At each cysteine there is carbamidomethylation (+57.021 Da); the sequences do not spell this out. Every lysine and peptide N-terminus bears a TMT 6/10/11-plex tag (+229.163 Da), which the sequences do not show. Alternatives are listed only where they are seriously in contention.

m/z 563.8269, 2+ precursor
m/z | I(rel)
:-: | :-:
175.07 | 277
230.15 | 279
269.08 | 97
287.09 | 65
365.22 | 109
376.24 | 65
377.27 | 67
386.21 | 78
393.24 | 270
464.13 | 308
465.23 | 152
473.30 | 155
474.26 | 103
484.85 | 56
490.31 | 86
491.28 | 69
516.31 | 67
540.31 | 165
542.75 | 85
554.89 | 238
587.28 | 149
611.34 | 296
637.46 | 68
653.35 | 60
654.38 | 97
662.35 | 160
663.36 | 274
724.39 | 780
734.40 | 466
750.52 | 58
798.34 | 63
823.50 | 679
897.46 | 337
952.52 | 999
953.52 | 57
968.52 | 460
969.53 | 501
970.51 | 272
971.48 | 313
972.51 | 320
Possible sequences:
* YFALVER	very strong, 99%
Modified residues: only the fixed ones | Formula: C51[13C]4H84N11[15N]O13 | Calculated monoisotopic mass: 1125.6385 Da | Precursor mass error: +0.6 ppm | Protein match: Vacuolar protein sorting-associated protein 51 homolog (VPS51, Q9UID3)
Identified fragments: {"175.07": "y1", "287.09": "y2-NH3", "365.22": "a1", "386.21": "y3-NH3", "393.24": "b1", "516.31": "y4", "540.31": "b2", "554.89": "p-H2O(2+)", "587.28": "y5", "611.34": "b3", "724.39": "b4", "734.40": "y6", "823.50": "b5", "952.52": "b6", "953.52": "b6 M+1"}

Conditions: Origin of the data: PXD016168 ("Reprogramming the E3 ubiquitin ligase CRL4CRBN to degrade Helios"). Species sampled: Homo sapiens. The digesting enzyme was trypsin. For these measurements the instrument was Orbitrap Fusion Lumos and fragmentation was done by CID. Fragments were measured at unit resolution, so match them within 0.5 m/z.